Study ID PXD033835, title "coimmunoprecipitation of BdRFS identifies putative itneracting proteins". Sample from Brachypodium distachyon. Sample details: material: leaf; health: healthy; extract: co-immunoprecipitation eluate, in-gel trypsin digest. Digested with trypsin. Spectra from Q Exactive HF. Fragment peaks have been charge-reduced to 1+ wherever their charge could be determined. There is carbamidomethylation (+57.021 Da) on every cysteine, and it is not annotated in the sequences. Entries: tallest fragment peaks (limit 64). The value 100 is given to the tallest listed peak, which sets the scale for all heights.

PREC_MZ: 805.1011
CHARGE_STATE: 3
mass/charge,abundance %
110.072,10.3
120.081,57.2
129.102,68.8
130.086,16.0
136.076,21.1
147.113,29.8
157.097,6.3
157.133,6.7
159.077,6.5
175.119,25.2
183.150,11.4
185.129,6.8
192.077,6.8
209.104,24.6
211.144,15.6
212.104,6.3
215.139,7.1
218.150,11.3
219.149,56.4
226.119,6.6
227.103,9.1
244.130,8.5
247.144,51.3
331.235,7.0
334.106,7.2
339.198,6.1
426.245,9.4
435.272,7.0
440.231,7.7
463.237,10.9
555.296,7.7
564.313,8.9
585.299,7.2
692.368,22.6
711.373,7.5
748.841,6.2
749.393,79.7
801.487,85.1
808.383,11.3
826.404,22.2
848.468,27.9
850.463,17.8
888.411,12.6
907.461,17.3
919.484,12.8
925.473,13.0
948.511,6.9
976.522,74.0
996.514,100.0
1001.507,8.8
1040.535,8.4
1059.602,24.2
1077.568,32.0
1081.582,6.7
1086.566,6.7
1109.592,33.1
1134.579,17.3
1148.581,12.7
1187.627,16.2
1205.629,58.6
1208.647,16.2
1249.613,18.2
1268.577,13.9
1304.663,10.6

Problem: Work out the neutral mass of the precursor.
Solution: M = (m/z − 1.00728) × 3 = 2412.281 Da.

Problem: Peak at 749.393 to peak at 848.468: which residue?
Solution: Gap of 99.075 observed, consistent with residue mass 99.068 for valine (V).

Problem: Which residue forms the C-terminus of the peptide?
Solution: Residue: arginine (R).

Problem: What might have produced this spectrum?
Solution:
1. ALREDGPSVAIVGATGAVGQEFLR - 0.99

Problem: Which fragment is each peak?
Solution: y1+ +R = 175.119 | y3+ +FL = 435.272 | y4+ +E = 564.313 | y5+ +Q = 692.368 | y6+ +G = 749.393 | y7+ +V = 848.468 | y8+ +A = 919.484 | y9+ +G = 976.522 | y10+ +T = 1077.568 | y12+ +GA = 1205.629 | b2+ +AL = 185.129 | b5+ +RED = 585.299 | b8+ +GPS = 826.404 | b9+ +V = 925.473 | b9++ = 463.237 | b10+ +A = 996.514 | b11+ +I = 1109.592 | b11++ = 555.296 | b12+ +V = 1208.647 | y12-H2O+ = 1187.627 | b8-H2O+ = 808.383 | b9-H2O+ = 907.461 | a2+ = 157.133 | internal VG-CO = 129.102 | internal VG = 157.097 | internal TG = 159.077 | imm F = 120.081

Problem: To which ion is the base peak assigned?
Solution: m/z 996.514 represents b10+, namely the first 10 residues (ALREDGPSVA), charge 1+.

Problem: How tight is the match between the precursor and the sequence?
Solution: m/z (calc) = 805.0993; error = +2.2 ppm.

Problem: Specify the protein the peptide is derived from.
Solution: aspartate-semialdehyde dehydrogenase (LOC100826805, I1GN20), residues 31 to 54.